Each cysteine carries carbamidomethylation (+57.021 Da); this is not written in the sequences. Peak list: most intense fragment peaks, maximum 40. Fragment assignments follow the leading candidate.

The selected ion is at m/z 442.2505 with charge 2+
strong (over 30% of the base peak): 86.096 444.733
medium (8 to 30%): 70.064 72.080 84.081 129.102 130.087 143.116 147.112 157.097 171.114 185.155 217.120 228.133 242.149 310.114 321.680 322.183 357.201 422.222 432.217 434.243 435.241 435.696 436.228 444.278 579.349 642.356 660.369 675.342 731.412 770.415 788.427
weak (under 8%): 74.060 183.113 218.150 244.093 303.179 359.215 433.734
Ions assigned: 303.18 -> y2 | 432.22 -> y3 | 642.36 -> y5 | 321.68 -> y5++ | 357.20 -> y6++ | 770.42 -> y7 | 171.11 -> b2 | 242.15 -> b3 | 143.12 -> a2 | 433.73 -> prec-NH3++ | 70.06 -> imm(P) | 86.10 -> imm(L/I)
Best hit: LGAPLEQR [99%]
PTMs: none
Elemental formula: C38H66N12O12
Calculated monoisotopic mass: 882.4923 Da
Share of listed intensity explained: 32%
Cleavages seen: 5 of 7
Observed mass: 882.486 Da
Order not fixed by the main ion series: P4-L5, Q7-R8

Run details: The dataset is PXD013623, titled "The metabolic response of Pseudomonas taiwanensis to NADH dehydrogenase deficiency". The sample under study is from Pseudomonas taiwanensis. Recorded for this sample: strain: VLB120; material: cells. The proteins were cleaved with trypsin. What were the spectra measured on? 6550 iFunnel Q-TOF LC/MS.